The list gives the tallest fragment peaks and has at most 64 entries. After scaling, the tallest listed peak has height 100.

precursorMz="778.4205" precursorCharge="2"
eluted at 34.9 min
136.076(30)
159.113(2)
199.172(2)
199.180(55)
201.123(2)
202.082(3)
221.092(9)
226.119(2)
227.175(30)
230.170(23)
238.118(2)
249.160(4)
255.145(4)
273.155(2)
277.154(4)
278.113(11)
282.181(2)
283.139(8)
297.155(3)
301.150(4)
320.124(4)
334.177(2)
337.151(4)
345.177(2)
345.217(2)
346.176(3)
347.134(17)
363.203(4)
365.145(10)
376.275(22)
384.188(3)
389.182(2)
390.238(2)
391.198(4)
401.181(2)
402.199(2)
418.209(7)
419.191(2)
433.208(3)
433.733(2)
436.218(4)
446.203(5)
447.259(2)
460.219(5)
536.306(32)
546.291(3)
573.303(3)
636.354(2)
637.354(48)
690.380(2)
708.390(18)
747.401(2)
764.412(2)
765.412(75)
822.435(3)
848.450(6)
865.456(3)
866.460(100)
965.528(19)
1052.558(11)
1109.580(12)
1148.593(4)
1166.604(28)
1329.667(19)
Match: IIYGGSVTGATC(+57.02)K(+229.16) (prob. 99%)
PTMs: carbamidomethylation on C12 and a TMT 6/10/11-plex tag on K13
Error: -0.9 ppm
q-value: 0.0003
Source protein: Triosephosphate isomerase (Tpi1, P17751)
Neutral mass: 1554.826 Da
What each peak is:
136.076 → imm. Y
199.180 → a(2)
201.123 → int VT
202.082 → int GGS
221.092 → int YG
227.175 → b(2)
230.170 → cleaved tag
249.160 → int IY-CO
277.154 → int IY
278.113 → int YGG
301.150 → int GGSV
334.177 → int IYG
345.177 → int GSVT
365.145 → int YGGS
376.275 → y(1)
390.238 → b(3)
391.198 → int IYGG
433.733 → y(6)^2+
447.259 → b(4)
536.306 → y(2)
546.291 → y(9)-H2O^2+
573.303 → b(6)-H2O
637.354 → y(3)
690.380 → b(7)
708.390 → y(4)
747.401 → y(5)-H2O
765.412 → y(5)
848.450 → b(9)
866.460 → y(6)
965.528 → y(7)
1052.558 → y(8)
1109.580 → y(9)
1148.593 → y(10)-H2O
1166.604 → y(10)
1329.667 → y(11)

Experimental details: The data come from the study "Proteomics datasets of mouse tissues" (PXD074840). Sample origin: Mus musculus. Experimental condition: strain: C57BL/6N; sex: male and female mixed in TMT set. Digested with trypsin. Peptides were fragmented with HCD and the spectra were recorded on Orbitrap Exploris 240.